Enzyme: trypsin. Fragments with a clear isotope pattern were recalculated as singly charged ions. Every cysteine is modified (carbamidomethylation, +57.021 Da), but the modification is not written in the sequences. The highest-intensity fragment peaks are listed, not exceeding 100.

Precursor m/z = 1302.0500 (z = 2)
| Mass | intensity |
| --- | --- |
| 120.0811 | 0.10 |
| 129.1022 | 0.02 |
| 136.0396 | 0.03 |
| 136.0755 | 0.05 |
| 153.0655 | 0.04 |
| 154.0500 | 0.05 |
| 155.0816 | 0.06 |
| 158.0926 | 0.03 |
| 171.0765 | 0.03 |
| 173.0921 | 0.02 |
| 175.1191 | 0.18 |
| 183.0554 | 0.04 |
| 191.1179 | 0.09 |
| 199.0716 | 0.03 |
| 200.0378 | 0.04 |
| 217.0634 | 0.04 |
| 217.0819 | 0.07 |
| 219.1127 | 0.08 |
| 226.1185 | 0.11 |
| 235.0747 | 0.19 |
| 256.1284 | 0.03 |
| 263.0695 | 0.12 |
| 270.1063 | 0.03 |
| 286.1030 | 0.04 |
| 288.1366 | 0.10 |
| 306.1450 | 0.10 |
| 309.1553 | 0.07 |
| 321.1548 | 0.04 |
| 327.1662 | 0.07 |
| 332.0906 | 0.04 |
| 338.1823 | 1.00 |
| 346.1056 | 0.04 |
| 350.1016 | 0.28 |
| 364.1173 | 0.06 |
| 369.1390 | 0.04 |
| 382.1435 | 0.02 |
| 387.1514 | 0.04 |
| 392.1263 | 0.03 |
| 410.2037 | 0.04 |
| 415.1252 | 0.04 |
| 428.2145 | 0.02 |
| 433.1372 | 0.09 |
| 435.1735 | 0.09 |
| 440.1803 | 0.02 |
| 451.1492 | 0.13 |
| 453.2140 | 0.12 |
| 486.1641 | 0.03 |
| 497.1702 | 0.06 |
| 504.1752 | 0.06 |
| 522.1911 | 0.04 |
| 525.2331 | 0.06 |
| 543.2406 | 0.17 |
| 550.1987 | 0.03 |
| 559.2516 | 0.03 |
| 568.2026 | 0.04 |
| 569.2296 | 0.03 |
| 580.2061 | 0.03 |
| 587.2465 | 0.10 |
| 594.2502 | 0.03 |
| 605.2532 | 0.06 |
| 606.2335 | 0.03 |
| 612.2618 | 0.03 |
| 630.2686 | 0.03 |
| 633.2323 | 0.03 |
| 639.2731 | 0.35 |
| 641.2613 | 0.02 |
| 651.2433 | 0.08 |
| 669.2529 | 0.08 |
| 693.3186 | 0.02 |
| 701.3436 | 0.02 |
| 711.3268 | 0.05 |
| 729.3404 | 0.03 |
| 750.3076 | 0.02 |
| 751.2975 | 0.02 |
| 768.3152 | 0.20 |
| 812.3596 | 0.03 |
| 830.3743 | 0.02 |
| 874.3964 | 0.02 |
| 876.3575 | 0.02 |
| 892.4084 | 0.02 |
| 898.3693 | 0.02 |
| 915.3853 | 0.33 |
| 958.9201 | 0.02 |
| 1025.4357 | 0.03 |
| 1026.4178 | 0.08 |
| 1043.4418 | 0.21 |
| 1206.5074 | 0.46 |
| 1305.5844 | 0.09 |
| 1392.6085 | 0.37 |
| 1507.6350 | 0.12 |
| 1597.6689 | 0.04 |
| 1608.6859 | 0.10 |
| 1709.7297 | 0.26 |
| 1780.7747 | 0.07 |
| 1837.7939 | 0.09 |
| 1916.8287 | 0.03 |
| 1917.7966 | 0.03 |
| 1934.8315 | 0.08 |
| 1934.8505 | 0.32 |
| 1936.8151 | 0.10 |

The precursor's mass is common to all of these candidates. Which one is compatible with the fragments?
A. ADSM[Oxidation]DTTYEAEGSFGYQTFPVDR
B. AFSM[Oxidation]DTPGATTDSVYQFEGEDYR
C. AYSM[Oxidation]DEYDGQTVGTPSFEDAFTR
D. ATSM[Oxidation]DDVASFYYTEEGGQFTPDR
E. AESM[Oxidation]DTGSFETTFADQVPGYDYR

Choice B, AFSM[Oxidation]DTPGATTDSVYQFEGEDYR. b and y ion matches: 1 for A, 20 for B, 1 for C, 4 for D and 3 for E.

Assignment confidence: 99%
Identified fragments: y2 338.1823 | y9 1206.5074 | y11 1392.6085 | y5 639.2731 | y7 915.3853 | internal-SM[Oxidation]D 350.1016 | y14 1709.7297 | y8 1043.4418 | y6 768.3152 | internal-SM[Oxidation] 235.0747 | y1 175.1191 | internal-PGATTD 543.2406 | internal-SM[Oxidation]DT 451.1492 | internal-M[Oxidation]D 263.0695 | y12 1507.6350 | y3 453.2140 | internal-PGA 226.1185 | F immonium 120.0811 | b3-H2O 288.1366 | y13 1608.6859 | b3 306.1450 | y16 1837.7939 | b4-H2O 435.1735 | a2 191.1179 | y10 1305.5844 | y17 1934.8315 | y8-NH3 1026.4178 | b2 219.1127 | b6-H2O 651.2433 | b6 669.2529 | internal-TPGA 327.1662 | internal-DT 217.0819 | y15 1780.7747 | b6-CH4SO 605.2532 | internal-M[Oxidation]DT 364.1173 | internal-FSM[Oxidation]D 497.1702 | internal-PG 155.0816 | Y immonium 136.0755 | internal-SM[Oxidation]-H2O 217.0634 | internal-SM[Oxidation]D-H2O 332.0906 | internal-M[Oxidation]DT-H2O 346.1056 | b5 568.2026 | y2-NH3 321.1548 | y8-H2O 1025.4357 | internal-DT-H2O 199.0716 | b5-H2O 550.1987 | y1-NH3 158.0926 | y17-H2O 1916.8287 | internal-TPG 256.1284 | a6 641.2613 | internal-AT 173.0921 | b9-H2O 876.3575 | internal-FSM[Oxidation] 382.1435 | y17-H2O++ 958.9201 | y6-H2O 750.3076 | internal-PGATT 428.2145 | b9-CH4SO 830.3743